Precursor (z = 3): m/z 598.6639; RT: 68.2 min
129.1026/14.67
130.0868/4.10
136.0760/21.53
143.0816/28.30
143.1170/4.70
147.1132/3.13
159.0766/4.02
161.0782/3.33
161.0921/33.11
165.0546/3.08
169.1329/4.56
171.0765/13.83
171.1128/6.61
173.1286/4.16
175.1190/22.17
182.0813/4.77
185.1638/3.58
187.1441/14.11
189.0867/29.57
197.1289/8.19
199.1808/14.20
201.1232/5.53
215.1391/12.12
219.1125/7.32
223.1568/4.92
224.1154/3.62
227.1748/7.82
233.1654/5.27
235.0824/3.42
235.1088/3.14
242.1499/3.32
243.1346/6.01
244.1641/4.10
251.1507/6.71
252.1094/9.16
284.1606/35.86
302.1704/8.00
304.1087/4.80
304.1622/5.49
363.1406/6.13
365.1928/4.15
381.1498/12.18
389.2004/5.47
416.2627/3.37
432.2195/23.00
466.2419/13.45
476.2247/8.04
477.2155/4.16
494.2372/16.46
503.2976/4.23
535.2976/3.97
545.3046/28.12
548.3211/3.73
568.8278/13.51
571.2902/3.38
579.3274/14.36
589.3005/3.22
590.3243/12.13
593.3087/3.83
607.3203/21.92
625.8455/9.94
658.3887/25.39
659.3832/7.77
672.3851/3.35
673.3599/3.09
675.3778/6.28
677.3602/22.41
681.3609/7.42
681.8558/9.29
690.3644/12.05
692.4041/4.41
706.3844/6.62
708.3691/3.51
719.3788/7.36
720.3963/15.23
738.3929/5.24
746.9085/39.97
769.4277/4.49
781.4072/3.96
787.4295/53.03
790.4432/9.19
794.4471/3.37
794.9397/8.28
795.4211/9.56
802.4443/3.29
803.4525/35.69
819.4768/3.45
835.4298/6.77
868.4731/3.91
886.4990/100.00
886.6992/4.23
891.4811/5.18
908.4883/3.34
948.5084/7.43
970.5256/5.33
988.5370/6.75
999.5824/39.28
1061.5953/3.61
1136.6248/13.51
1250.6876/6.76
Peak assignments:
- 161.0921: a2
- 171.0765: b2-H2O
- 175.1190: y1
- 187.1441: int. TL-CO
- 189.0867: b2
- 197.1289: int. TL-H2O
- 199.1808: int. LL-CO
- 215.1391: int. TL
- 223.1568: int. HI-CO
- 224.1154: int. NH-CO
- 227.1748: int. LL
- 242.1499: int. LQ
- 243.1346: int. LE
- 251.1507: int. HI
- 252.1094: int. NH
- 284.1606: b3-H2O
- 302.1704: b3
- 304.1622: y2
- 363.1406: int. ENH-H2O
- 365.1928: int. NHI
- 381.1498: int. ENH
- 389.2004: b7-H2O++
- 432.2195: y3
- 494.2372: int. LENH
- 545.3046: y4
- 568.8278: y9++
- 625.8455: y10++
- 658.3887: y5
- 681.3609: y11-H2O++
- 681.8558: y11-NH3++
- 690.3644: y11++
- 738.3929: y12-NH3++
- 746.9085: y12++
- 787.4295: y6
- 794.4471: y13-H2O++
- 794.9397: y13-NH3++
- 803.4525: y13++
- 886.4990: y7
- 908.4883: b8
- 999.5824: y8
- 1250.6876: y10
Best candidate: STLLENHIVELLQER, probability 0.99
Monoisotopic mass: 1792.9683 Da
Precursor error: +0.9 ppm
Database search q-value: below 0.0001
Source protein: RNA polymerase sigma factor (SAMN05192540_0251, A0A1H4JAV4)
Position in protein: 2-16
Order not shown by the fragments: S1-T2
Likely co-fragmented peptide: TGLSFTLSPTLSSSLGAR/3 at m/z 598.99, with b2 159.0766, y4 416.2627, y6 590.3243, y7 677.3602, b7 720.3963, y8 790.4432, y10 988.5370

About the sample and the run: organism=Maribacter sp. MAR_2009_72. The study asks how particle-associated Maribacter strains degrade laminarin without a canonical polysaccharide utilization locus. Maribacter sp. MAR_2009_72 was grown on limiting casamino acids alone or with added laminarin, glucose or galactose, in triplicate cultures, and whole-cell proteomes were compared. Experimental condition: strain: MAR_2009_72 (DSM 29384); material: cells; medium: HaHa_100V with 0.3 g/L casamino acids; treatment: galactose; dose: 2 g/L; time: harvest at OD600 0.25. The proteins underwent trypsin digestion. Recorded with HCD fragmentation (instrument: Q Exactive HF).